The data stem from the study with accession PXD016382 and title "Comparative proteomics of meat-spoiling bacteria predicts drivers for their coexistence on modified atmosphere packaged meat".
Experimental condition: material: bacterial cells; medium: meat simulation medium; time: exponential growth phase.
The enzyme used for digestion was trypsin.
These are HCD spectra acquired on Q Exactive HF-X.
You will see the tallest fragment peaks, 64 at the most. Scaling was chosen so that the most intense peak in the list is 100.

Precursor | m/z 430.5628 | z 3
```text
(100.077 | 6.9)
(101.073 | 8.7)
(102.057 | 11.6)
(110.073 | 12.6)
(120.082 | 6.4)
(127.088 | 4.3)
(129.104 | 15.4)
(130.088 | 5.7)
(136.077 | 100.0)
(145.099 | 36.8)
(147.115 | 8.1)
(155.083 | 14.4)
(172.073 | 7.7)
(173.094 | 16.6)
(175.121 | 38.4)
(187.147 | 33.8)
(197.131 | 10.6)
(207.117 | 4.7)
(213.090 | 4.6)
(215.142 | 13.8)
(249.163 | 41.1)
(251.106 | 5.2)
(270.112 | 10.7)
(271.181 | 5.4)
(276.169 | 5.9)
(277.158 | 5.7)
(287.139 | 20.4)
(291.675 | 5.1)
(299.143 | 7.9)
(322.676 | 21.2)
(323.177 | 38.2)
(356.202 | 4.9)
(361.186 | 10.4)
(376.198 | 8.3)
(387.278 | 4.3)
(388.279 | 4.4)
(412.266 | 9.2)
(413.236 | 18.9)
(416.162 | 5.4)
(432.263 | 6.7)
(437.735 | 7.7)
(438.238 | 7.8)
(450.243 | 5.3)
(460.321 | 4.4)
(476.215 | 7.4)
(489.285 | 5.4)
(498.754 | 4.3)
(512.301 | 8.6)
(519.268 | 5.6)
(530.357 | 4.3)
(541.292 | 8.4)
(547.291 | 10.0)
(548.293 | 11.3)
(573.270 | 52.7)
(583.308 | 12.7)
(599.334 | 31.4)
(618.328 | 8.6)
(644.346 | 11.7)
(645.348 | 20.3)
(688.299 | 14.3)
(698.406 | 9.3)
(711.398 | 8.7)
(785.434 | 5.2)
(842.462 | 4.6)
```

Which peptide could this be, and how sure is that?
YLNGGSVSVHTR
Confidence: 0.99

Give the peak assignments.
110.073 -> imm H, 136.077 -> imm Y, 175.121 -> y1, 207.117 -> y3(2+), 249.163 -> a2, 276.169 -> y2, 277.158 -> b2, 413.236 -> y3, 450.243 -> y9(2+), 498.754 -> b10-H2O(2+), 512.301 -> y4, 599.334 -> y5, 698.406 -> y6, 785.434 -> y7, 842.462 -> y8